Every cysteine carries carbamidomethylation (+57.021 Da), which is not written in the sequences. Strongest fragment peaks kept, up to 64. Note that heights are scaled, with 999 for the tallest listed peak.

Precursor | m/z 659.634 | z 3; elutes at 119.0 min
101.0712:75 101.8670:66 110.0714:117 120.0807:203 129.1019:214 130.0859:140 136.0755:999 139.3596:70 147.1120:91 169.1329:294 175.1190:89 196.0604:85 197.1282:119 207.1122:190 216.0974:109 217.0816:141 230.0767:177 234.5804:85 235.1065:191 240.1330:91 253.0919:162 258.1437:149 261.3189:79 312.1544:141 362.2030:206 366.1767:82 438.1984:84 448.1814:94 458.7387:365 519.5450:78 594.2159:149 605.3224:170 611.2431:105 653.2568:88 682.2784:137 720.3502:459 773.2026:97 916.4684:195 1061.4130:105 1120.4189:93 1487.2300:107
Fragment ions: Y immonium (136.0755); y7 (720.3502); y9++ (458.7387); int(PV-CO) (169.1329); y1-H2O (129.1019); y3 (362.2030); F immonium (120.0807); y9 (916.4684); b2 (235.1065); a2 (207.1122); int(DN) (230.0767); y6 (605.3224); b5-NH3 (594.2159); y2-NH3 (258.1437); int(DPV) (312.1544); int(TD) (217.0816); y1-NH3 (130.0859); b6 (682.2784); int(PV) (197.1282); int(SQ) (216.0974); b9 (1061.4130); b5 (611.2431); int(ADNF) (448.1814); y1 (147.1120); Q immonium (101.0712)
Likeliest peptide: YADNFAYTDPVDGSVSQK
Confidence: 90%
Explained intensity: 78%
Bonds covered: 8 of 17
Source protein: phosphoglucomutase (alpha-D-glucose-1,6-bisphosphate-dependent) (Bm13746, A0A1I9G399)
Species: Brugia malayi
Observed mass: 1975.880 Da

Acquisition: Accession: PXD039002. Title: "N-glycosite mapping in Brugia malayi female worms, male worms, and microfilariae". The sample originates from Brugia malayi. Worm lysis in SDS/DTT, FASP trypsin digestion, optional Fbs1-GYR N-glycopeptide enrichment, PNGase F deglycosylation in 18O water; nanoLC C18 (Aurora 25 cm) 180 min gradient, Q Exactive, top-10 stepped-energy HCD, technical triplicates. Sample details: material: whole worms; time: adult male; treatment: PNGase F deglycosylation in 18O water; extract: total tryptic peptides (no enrichment). Peptides were produced with trypsin as the protease. The spectra were recorded on Q Exactive.